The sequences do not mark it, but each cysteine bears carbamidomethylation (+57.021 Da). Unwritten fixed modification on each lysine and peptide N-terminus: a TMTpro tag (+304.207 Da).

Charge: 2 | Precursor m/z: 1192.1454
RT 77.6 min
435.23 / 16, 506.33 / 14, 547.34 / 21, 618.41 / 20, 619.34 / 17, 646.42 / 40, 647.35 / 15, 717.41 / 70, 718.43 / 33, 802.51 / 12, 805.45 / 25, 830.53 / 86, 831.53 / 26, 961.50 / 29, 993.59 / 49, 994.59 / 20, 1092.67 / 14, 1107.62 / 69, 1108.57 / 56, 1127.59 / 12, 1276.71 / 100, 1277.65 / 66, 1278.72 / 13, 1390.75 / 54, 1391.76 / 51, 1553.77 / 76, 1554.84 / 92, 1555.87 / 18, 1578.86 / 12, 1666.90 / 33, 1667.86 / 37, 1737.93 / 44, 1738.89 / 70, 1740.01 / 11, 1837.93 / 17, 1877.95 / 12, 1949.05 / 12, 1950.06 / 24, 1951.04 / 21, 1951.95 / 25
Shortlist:
1) QNVAIYNPSMGVSVLAPYR (confidence 99%)
Modified residues: only the fixed ones; Chemical formula: C101[13C]7H172N26[15N]2O30S; Monoisotopic mass: 2382.2690 Da; Error: +3.0 ppm; Backbone bonds with an ion: 13 of 18; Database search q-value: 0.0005; Observed mass: 2382.276 Da
Fragment matches: 435.23 y3 | 506.33 y4 | 547.34 b2 | 618.41 a3 | 619.34 y5 | 646.42 b3 | 647.35 b3 13C | 717.41 b4 | 802.51 a5 | 805.45 y7 | 830.53 b5 | 831.53 b5 13C | 961.50 y9 | 993.59 b6 | 994.59 b6 13C | 1092.67 y10 | 1107.62 b7 | 1108.57 b7 13C | 1276.71 y12 | 1277.65 y12 13C | 1390.75 y13 | 1391.76 y13 13C | 1553.77 y14 | 1578.86 b12 | 1666.90 y15 | 1667.86 y15 13C | 1737.93 y16 | 1877.95 b15 | 1949.05 b16 | 1951.04 y18 | 1951.95 y18 13C

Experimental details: The biological material was derived from Homo sapiens. Conditions of this sample: material: retina (macular punch inferior to fovea); mixed in multiplex: post-mortem interval 12 h and 18 h, 7 donors; fraction: high pH fraction 30% acetonitrile. The sample was digested using trypsin. MS/MS on Orbitrap Eclipse, fragmentation by CID. Fragment masses are of low resolution, good to about 0.5 m/z.